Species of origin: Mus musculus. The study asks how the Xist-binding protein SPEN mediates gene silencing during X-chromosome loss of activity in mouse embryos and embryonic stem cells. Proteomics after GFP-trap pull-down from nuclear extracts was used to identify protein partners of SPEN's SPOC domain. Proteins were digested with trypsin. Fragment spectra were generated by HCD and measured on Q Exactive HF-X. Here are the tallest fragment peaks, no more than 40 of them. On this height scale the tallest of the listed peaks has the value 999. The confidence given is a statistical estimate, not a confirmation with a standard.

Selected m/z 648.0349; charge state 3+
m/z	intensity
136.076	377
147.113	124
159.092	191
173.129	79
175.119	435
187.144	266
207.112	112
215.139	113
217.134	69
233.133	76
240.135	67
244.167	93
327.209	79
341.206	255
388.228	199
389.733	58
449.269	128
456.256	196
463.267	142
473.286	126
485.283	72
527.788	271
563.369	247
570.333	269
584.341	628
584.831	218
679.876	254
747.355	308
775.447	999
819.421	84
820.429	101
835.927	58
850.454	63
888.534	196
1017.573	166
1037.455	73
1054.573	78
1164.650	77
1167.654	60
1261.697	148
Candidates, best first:
* RGIEKPPFELPDFIKR (confidence 99%)
Mods: none
Chemical formula: C91H144N24O23
Precursor error: -0.4 ppm
Intensity explained: 50%
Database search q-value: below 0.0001
Protein's organism: Mus musculus
Peak labels: {"175.119": "y1", "563.369": "y4", "775.447": "y6", "388.228": "y6^2+", "888.534": "y7", "1017.573": "y8", "1164.650": "y9", "1261.697": "y10", "679.876": "y11^2+", "456.256": "b4", "341.206": "b6^2+", "389.733": "b7^2+", "463.267": "b8^2+", "1054.573": "b9", "527.788": "b9^2+", "1167.654": "b10"}